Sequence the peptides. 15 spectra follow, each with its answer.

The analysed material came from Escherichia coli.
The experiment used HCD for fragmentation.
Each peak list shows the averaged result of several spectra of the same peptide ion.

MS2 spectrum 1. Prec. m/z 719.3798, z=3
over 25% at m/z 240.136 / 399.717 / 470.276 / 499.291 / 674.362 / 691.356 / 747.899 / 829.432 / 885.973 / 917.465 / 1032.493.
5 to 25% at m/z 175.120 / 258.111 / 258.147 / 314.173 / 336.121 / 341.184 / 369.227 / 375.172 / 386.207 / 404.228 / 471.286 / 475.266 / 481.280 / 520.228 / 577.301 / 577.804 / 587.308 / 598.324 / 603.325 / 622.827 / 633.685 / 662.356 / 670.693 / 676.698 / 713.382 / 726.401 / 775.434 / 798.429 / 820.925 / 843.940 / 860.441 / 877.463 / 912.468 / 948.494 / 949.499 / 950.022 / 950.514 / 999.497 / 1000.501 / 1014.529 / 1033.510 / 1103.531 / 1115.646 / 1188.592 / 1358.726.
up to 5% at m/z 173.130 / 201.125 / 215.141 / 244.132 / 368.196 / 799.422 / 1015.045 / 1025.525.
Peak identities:
y1: 175.120
y3: 369.227
y4: 470.276
y7: 798.429
y7 2+: 399.717
y10 2+: 587.308
y11 2+: 622.827
y12 2+: 691.356
y13 2+: 747.899
y14 2+: 829.432
y15 2+: 885.973
y16 2+: 950.022
y16 3+: 633.685
y17 3+: 676.698
b3: 258.111
b4: 386.207
b5: 499.291
b6: 662.356
b7: 775.434
b12: 1358.726
b15 2+: 843.940
y14-NH3 2+: 820.925
y15-NH3 2+: 877.463
b4-H2O: 368.196
b5-H2O: 481.280
prec-H2O 3+: 713.382
EK-H2O internal: 240.136
EK internal: 258.147
y4 isotope: 471.286
y7 isotope: 799.422
y16 2+ isotope: 950.514
Best candidate: GAEKIYLHAFLDGRDTPPR
Confidence: very high
Mods: none | Molecular formula: C97H150N28O28 | Theoretical neutral mass: 2155.1174 Da | From protein: 2,3-bisphosphoglycerate-independent phosphoglycerate mutase (gpmI, P37689) | Residues: 142-160

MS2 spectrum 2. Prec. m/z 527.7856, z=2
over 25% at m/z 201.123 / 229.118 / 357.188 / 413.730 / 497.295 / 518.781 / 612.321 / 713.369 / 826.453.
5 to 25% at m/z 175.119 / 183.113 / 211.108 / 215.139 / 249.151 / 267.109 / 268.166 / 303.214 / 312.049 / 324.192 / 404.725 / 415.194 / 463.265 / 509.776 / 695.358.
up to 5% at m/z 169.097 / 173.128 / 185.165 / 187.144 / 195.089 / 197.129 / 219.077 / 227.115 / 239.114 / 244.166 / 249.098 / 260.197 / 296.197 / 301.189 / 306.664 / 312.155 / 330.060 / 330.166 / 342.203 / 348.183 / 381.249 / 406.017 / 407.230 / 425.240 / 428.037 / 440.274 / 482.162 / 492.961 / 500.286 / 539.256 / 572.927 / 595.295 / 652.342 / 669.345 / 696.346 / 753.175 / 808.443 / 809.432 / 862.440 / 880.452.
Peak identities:
y1: 175.119
y2: 303.214
y3: 440.274
y4: 497.295
y4 2+: 249.151
y5: 612.321
y5 2+: 306.664
y6: 713.369
y6 2+: 357.188
y7: 826.453
y7 2+: 413.730
y8 2+: 463.265
b2: 229.118
b3: 342.203
b8: 880.452
y5-NH3: 595.295
y6-H2O: 695.358
y6-NH3: 696.346
y6-H2O 2+: 348.183
y7-H2O: 808.443
y7-NH3: 809.432
y7-H2O 2+: 404.725
b2-H2O: 211.108
b3-H2O: 324.192
b4-H2O: 425.240
b8-H2O: 862.440
a2: 201.123
prec-H2O 2+: 518.781
IT-CO internal: 187.144
GH internal: 195.089
IT-H2O internal: 197.129
IT internal: 215.139
ITD-H2O internal: 312.155
ITD internal: 330.166
Best candidate: EVITDGHKR
Confidence: very high
Mods: none | Molecular formula: C44H75N15O15 | Theoretical neutral mass: 1053.5567 Da | From protein: Bifunctional aldehyde-alcohol dehydrogenase AdhE (adhE, P0A9Q7) | Residues: 473-481

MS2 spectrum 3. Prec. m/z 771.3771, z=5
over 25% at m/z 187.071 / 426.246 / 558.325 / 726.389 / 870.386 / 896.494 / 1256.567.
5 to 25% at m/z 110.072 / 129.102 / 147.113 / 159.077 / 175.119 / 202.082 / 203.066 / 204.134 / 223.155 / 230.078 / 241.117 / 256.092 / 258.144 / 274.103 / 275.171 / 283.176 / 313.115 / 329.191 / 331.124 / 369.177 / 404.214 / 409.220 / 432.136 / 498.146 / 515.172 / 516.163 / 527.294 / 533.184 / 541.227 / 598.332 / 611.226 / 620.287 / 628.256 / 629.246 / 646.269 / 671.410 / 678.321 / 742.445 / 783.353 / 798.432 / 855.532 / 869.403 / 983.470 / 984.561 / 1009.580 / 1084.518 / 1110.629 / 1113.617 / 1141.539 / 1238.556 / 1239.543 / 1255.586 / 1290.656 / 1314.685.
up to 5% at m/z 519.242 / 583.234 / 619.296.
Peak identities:
y1: 147.113
y2: 204.134
y3: 275.171
y4: 404.214
y5: 519.242
y6: 620.287
y7: 783.353
y8: 870.386
y9: 983.470
y10: 1084.518
y11: 1141.539
y12: 1256.567
y13 2+: 678.321
y1-H2O: 129.102
y3-NH3: 258.144
y12-H2O: 1238.556
y12-NH3: 1239.543
N(+0.98)GT-H2O internal: 256.092
N(+0.98)GT internal: 274.103
Best candidate: FEDSLAPDWNKVIDGQINLRDAVN(+0.98)GTISYTN(+0.98)EAGK
Confidence: high
Mods: deamidation on N24 and deamidation on N31 | Molecular formula: C168H258N44O60 | Theoretical neutral mass: 3851.8490 Da | From protein: Malate synthase A (aceB, P08997) | Residues: 118-152

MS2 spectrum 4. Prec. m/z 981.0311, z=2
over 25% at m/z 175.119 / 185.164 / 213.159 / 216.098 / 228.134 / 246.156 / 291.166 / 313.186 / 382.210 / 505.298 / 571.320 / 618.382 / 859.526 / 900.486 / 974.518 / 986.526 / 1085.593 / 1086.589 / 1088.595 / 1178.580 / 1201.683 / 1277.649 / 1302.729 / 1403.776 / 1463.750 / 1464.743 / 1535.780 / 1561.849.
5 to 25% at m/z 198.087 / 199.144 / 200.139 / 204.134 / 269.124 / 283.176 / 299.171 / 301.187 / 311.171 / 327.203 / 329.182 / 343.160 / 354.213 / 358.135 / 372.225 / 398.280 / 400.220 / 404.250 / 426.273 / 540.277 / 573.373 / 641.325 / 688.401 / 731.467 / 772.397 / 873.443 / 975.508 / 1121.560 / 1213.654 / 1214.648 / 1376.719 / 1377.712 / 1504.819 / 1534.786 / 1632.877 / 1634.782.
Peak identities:
y2: 204.134
y3: 291.166
y4: 404.250
y5: 505.298
y6: 618.382
y7: 731.467
y9: 859.526
y11: 1088.595
y12: 1201.683
y13: 1302.729
y14: 1403.776
y15: 1504.819
y16: 1561.849
y17: 1632.877
b3: 216.098
b4: 329.182
b5: 400.220
b3-H2O: 198.087
b4-H2O: 311.171
b5-H2O: 382.210
b7-H2O: 540.277
b8-H2O: 641.325
a4: 301.187
a5: 372.225
LNN(+0.98) internal: 343.160
NN(+0.98)GA internal: 358.135
Best candidate: GGTLAGTTTLNN(+0.98)GAILTLSGK
Confidence: very high
Mods: deamidation on N12 | Molecular formula: C83H145N23O31 | Theoretical neutral mass: 1960.0477 Da | From protein: Antigen 43 (flu, P39180) | Residues: 445-465

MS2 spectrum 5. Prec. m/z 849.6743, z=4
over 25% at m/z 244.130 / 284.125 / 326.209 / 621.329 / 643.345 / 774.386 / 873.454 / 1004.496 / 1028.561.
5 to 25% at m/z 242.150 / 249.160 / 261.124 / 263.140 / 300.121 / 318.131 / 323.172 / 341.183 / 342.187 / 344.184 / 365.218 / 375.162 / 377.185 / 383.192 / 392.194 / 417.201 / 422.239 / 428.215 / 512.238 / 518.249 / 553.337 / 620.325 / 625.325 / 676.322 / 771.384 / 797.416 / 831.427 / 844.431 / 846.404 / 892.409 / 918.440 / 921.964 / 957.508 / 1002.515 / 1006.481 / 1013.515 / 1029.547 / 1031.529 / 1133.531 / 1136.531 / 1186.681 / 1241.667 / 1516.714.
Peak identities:
y6 3+: 244.130
y7: 844.431
y8: 957.508
y9: 1028.561
y11: 1241.667
y11 2+: 621.329
y17 2+: 921.964
b3: 377.185
b6: 620.325
DTT-H2O internal: 300.121
DTT internal: 318.131
AINE internal: 428.215
y9 isotope: 1029.547
Best candidate: FTQGVSVFGAEDTTLNSESALNVAINEHFGLK
Confidence: high
Mods: none | Molecular formula: C150H231N39O51 | Theoretical neutral mass: 3394.6681 Da | From protein: Uncharacterized protein YdiY (ydiY, P76206) | Residues: 190-221

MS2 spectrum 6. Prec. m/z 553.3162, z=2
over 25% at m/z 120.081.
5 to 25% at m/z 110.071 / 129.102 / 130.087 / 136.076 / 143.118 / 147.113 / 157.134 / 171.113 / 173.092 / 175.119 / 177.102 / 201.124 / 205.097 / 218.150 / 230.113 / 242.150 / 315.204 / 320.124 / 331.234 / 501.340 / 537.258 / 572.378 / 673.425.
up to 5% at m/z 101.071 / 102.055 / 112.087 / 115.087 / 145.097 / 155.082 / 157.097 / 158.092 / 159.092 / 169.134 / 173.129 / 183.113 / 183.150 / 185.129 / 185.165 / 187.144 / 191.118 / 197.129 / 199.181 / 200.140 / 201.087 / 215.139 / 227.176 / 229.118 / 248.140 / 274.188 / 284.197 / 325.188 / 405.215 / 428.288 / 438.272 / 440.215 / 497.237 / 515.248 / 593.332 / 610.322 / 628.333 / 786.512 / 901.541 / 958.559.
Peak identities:
y1: 147.113
y2: 218.150
y3: 331.234
y5: 501.340
y6: 572.378
y7: 673.425
y8: 786.512
y9: 901.541
y10: 958.559
b2: 205.097
b3: 320.124
y1-H2O: 129.102
y1-NH3: 130.087
y2-H2O: 200.140
y2-NH3: 201.124
a2: 177.102
GL-CO internal: 143.118
TA-CO internal: 145.097
TA-H2O internal: 155.082
LA-CO internal: 157.134
GL internal: 171.113
TA internal: 173.092
LA internal: 185.129
LT-CO internal: 187.144
LT-H2O internal: 197.129
LL-CO internal: 199.181
LT internal: 215.139
LL internal: 227.176
DL internal: 229.118
TAG internal: 230.113
AGL internal: 242.150
GLL internal: 284.197
imm(F): 120.081
Best candidate: FGDLTAGLLAK
Confidence: very high
Mods: none | Molecular formula: C51H84N12O15 | Theoretical neutral mass: 1104.6179 Da | From protein: Threonine synthase (thrC, P00934) | Residues: 250-260

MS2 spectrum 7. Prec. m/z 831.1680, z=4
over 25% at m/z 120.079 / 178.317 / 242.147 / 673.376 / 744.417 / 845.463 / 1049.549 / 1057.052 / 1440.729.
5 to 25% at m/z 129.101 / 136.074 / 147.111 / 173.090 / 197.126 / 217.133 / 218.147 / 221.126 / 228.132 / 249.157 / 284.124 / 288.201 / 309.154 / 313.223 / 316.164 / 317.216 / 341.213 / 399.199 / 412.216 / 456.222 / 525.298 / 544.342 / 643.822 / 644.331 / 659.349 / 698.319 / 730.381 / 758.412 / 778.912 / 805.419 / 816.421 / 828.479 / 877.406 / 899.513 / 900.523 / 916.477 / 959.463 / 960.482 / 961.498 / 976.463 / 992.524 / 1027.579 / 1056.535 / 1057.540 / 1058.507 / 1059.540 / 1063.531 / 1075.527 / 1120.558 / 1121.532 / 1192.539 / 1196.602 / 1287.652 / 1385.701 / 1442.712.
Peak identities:
y1: 147.111
y2: 218.147
y3: 317.216
y5: 544.342
y6: 673.376
y7: 744.417
y8: 845.463
y9: 992.524
y10: 1049.549
y11: 1196.602
y13: 1440.729
y19 2+: 1056.535
b3: 242.147
b4: 341.213
y1-H2O: 129.101
b13-H2O: 1192.539
a4: 313.223
TA internal: 173.090
NI internal: 228.132
PAD internal: 284.124
PADK internal: 412.216
PADKL internal: 525.298
imm(F): 120.079
imm(Y): 136.074
y19 2+ isotope: 1057.052
y19 2+ 2nd isotope: 1057.540
Best candidate: GAIVGM(+15.99)TGYGESAPADKLFPFFGFTAENIVAK
Confidence: high
Mods: oxidation on M6 | Molecular formula: C154H229N35O45S | Theoretical neutral mass: 3320.6428 Da | From protein: Transketolase 2 (tktB, P33570) | Residues: 626-657

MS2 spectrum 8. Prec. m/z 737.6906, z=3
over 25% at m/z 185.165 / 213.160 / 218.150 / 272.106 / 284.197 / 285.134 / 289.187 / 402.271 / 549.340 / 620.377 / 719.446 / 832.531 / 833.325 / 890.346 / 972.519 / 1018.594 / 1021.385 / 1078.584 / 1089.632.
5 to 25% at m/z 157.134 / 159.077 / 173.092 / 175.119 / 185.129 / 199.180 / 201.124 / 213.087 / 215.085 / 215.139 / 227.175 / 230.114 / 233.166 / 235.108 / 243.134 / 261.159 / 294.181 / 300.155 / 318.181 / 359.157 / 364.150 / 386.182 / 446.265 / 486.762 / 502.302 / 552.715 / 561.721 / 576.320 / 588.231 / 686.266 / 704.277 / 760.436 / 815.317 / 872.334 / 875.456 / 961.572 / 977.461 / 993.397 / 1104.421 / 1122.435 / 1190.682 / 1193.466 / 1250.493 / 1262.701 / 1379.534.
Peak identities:
y2: 218.150
y3: 289.187
y4: 402.271
y5: 549.340
y6: 620.377
y7: 719.446
y8: 832.531
y9: 961.572
y10: 1018.594
y11: 1089.632
y12: 1190.682
b2: 285.134
b3: 386.182
b6: 704.277
b7: 833.325
b8: 890.346
b9: 1021.385
b10: 1122.435
b10 2+: 561.721
b11: 1193.466
b12: 1250.493
b13: 1379.534
y2-NH3: 201.124
b6-H2O: 686.266
b7-H2O: 815.317
b8-H2O: 872.334
b10-H2O: 1104.421
b10-H2O 2+: 552.715
b11-H2O 2+: 588.231
a9: 993.397
LA-CO internal: 157.134
SA internal: 159.077
TA internal: 173.092
LA internal: 185.129
LV-CO internal: 185.165
LV internal: 213.160
EL-CO internal: 215.139
TAG internal: 230.114
FL-CO internal: 233.166
EL internal: 243.134
FL internal: 261.159
LVA internal: 284.197
GEL internal: 300.155
VAF internal: 318.181
TAGE internal: 359.157
Best candidate: FHTC(+57.02)SAEGMTAGELVAFLAAK
Confidence: very high
Mods: carbamidomethylation on C4 | Molecular formula: C97H151N25O30S2 | Theoretical neutral mass: 2210.0500 Da | From protein: Uncharacterized protein YecH (yecH, P46887) | Residues: 39-59

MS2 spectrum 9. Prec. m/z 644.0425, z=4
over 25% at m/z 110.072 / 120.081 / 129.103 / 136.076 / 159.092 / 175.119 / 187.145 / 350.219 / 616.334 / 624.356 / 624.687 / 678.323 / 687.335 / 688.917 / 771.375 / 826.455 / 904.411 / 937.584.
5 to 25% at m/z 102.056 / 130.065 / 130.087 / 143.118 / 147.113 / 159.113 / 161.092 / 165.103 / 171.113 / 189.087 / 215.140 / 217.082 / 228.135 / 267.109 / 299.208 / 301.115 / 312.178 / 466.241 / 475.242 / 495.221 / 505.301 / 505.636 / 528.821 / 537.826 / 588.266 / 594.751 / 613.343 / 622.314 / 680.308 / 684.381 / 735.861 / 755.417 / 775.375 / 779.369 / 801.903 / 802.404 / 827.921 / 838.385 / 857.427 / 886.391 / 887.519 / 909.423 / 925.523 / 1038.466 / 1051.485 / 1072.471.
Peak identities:
y1: 175.119
y2: 312.178
y3: 475.242
y4: 622.314
y6: 838.385
y7: 909.423
y8: 1038.466
y9 2+: 588.266
y11 2+: 680.308
b6: 775.375
b7: 904.411
b8: 1051.485
FYPS internal: 495.221
imm(E): 102.056
imm(H): 110.072
imm(F): 120.081
imm(Y): 136.076
Best candidate: FQLRDDEFYPSHEATDFYHR
Confidence: very high
Mods: none | Molecular formula: C117H157N31O36 | Theoretical neutral mass: 2572.1408 Da | From protein: 6-phospho-beta-glucosidase AscB (ascB, P24240) | Residues: 53-72

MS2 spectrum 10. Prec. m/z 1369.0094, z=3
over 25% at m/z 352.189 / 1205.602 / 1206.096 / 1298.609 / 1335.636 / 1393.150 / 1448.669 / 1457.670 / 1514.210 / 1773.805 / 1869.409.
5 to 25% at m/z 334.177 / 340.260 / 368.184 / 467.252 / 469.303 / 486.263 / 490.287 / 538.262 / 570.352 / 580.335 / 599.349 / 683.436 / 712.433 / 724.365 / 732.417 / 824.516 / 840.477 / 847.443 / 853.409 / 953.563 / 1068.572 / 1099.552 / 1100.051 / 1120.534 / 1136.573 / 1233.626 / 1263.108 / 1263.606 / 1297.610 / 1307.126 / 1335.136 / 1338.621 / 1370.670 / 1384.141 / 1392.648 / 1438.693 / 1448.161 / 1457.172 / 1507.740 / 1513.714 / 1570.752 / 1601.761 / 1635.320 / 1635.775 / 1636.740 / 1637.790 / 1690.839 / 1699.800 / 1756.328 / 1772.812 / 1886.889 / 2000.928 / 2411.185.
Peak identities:
y4: 490.287
y6: 732.417
y7: 847.443
y10: 1120.534
y11: 1233.626
y12: 1370.670
y13: 1507.740
y19 2+: 1099.552
y21 2+: 1205.602
y22 2+: 1263.108
y24 2+: 1335.136
y25 2+: 1392.648
y26 2+: 1457.172
y27 2+: 1513.714
y23-H2O 2+: 1297.610
y25-NH3 2+: 1384.141
y26-H2O 2+: 1448.161
y26-NH3 2+: 1448.669
LII internal: 340.260
LIIE internal: 469.303
y19 2+ isotope: 1100.051
y21 2+ isotope: 1206.096
y22 2+ isotope: 1263.606
y24 2+ isotope: 1335.636
y25 2+ isotope: 1393.150
y26 2+ isotope: 1457.670
Best candidate: E(-18.01)TRLIIEELLEDGSDPDALYTIEHHLSADDLETLEK
Confidence: high
Mods: cyclisation to pyroglutamate on E1 | Molecular formula: C179H282N44O66 | Theoretical neutral mass: 4104.0063 Da | From protein: Regulator of ribonuclease activity B (rraB, P0AF90) | Residues: 13-48

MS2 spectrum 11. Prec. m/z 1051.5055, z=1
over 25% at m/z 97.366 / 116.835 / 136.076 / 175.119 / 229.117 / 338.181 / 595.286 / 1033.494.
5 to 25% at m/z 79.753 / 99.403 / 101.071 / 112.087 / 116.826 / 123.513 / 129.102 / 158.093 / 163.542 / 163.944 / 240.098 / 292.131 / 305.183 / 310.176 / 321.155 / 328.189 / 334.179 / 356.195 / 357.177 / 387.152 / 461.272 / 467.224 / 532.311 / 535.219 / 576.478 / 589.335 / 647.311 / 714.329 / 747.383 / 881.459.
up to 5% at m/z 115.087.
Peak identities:
y1: 175.119
y2: 338.181
y3: 467.224
y4: 595.286
b2: 229.117
b3: 328.189
b6: 714.329
prec-H2O: 1033.494
VEQ internal: 357.177
EQE internal: 387.152
imm(Q): 101.071
imm(R-NH3): 112.087
imm(Y): 136.076
Best candidate: EVVEQEYR
Confidence: very high
Mods: none | Molecular formula: C45H70N12O17 | Theoretical neutral mass: 1050.4982 Da | From protein: Glucose-6-phosphate isomerase (pgi, P0A6T1) | Residues: 438-445

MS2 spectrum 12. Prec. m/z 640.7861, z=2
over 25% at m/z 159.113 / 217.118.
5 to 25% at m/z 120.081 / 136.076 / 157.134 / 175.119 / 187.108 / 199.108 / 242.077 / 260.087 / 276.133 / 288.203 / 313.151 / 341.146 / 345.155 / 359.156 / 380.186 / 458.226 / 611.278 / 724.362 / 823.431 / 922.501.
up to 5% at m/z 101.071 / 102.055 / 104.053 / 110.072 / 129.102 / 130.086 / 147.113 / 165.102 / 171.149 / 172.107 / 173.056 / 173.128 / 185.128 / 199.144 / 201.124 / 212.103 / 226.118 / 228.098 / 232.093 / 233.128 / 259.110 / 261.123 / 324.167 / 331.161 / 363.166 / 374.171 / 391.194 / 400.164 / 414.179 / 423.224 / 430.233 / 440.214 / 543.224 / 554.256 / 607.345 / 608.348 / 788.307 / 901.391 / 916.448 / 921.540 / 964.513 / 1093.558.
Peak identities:
y2: 217.118
y3: 380.186
b3: 212.103
b5: 400.164
b8: 788.307
b9: 901.391
y1-H2O: 102.055
y2-H2O: 199.108
EML internal: 374.171
PGMQ internal: 414.179
PGMQE internal: 543.224
imm(Q): 101.071
imm(M): 104.053
imm(Y): 136.076
Best candidate: GGPGMQEMLYPT
Confidence: high
Mods: none | Molecular formula: C55H85N13O18S2 | Theoretical neutral mass: 1279.5577 Da | From protein: Dihydroxy-acid dehydratase (ilvD, P05791) | Residues: 485-496

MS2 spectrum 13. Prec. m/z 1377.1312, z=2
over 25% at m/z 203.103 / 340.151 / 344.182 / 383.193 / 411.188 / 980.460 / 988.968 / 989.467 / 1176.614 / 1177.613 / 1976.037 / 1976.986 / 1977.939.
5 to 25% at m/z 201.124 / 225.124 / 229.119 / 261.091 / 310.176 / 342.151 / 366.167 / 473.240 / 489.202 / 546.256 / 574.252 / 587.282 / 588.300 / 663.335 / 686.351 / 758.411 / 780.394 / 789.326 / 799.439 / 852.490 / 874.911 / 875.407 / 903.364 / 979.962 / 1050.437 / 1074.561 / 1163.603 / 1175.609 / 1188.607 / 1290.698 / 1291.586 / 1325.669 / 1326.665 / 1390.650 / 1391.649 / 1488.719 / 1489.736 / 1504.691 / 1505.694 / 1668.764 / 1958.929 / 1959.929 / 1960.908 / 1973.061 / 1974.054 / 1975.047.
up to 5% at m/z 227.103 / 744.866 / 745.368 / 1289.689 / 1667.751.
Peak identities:
b2: 229.119
b4: 489.202
b6: 789.326
b7: 903.364
b8: 1050.437
b10: 1291.586
b11: 1390.650
b12: 1504.691
b13: 1667.751
b15: 1958.929
b15 2+: 979.962
b3-H2O: 342.151
a2: 201.124
b15 2+ isotope: 980.460
b11 isotope: 1391.649
b12 isotope: 1505.694
b13 isotope: 1668.764
b15 isotope: 1959.929
b15 2nd isotope: 1960.908
Best candidate: EVMEYHNFQLVNYYKAEAVDYQ
Confidence: high
Mods: none | Molecular formula: C126H177N29O39S | Theoretical neutral mass: 2752.2479 Da | From protein: Adenylosuccinate synthetase (purA, P0A7D4) | Residues: 164-185

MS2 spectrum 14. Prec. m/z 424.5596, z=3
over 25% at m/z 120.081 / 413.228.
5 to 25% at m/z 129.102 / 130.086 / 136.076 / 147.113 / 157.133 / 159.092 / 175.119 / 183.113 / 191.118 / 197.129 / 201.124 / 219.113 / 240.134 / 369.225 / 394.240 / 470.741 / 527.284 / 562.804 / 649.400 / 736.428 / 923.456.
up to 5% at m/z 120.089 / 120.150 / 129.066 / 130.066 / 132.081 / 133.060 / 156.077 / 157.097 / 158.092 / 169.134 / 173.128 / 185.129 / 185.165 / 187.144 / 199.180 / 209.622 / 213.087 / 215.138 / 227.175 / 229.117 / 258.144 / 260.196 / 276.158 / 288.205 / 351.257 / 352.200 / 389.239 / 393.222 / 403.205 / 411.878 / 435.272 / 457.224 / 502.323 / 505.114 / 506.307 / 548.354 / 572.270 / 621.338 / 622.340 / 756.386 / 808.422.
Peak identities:
y1: 175.119
y3: 369.225
y6 2+: 413.228
y7 2+: 470.741
y8 2+: 527.284
y9 2+: 562.804
b2: 219.113
y1-NH3: 158.092
y3-NH3: 352.200
y5-NH3: 622.340
y6-NH3: 808.422
y7-NH3: 923.456
a2: 191.118
AL-CO internal: 157.133
AL internal: 185.129
LD-CO internal: 201.124
LD internal: 229.117
WNR internal: 457.224
imm(F): 120.081
imm(W): 159.092
Best candidate: FALDWNRPPR
Confidence: very high
Mods: none | Molecular formula: C59H86N18O14 | Theoretical neutral mass: 1270.6571 Da | From protein: Respiratory nitrate reductase 2 alpha chain (narZ, P19319) | Residues: 594-603

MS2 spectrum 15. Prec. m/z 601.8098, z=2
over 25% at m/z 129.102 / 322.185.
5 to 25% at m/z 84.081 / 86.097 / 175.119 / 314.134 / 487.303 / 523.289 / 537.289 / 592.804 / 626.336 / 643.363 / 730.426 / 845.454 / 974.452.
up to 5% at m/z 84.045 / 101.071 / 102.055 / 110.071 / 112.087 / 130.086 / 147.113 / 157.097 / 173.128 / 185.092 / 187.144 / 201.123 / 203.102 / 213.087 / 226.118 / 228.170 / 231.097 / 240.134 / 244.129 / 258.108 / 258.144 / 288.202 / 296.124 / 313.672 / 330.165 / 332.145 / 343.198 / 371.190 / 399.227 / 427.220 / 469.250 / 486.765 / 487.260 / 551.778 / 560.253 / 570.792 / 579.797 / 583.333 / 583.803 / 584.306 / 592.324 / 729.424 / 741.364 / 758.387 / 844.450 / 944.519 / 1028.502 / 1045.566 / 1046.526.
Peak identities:
y1: 175.119
y5: 643.363
y5 2+: 322.185
y6: 758.387
y8 2+: 486.765
y9 2+: 537.289
b2: 231.097
b3: 332.145
b5: 560.253
b9: 1028.502
y5-NH3: 626.336
y5-NH3 2+: 313.672
y6-NH3: 741.364
b2-H2O: 213.087
b3-H2O: 314.134
b4-H2O: 427.220
a1: 102.055
a2: 203.102
prec-H2O 2+: 592.804
TLD internal: 330.165
PNTR internal: 469.250
imm(E-H2O): 84.045
imm(L/I): 86.097
imm(R-NH3): 112.087
y8 2+ isotope: 487.260
Best candidate: ETTLDPNTRR
Confidence: very high
Mods: none | Molecular formula: C48H83N17O19 | Theoretical neutral mass: 1201.6051 Da | From protein: DNA topoisomerase 4 subunit B (parE, P20083) | Residues: 576-585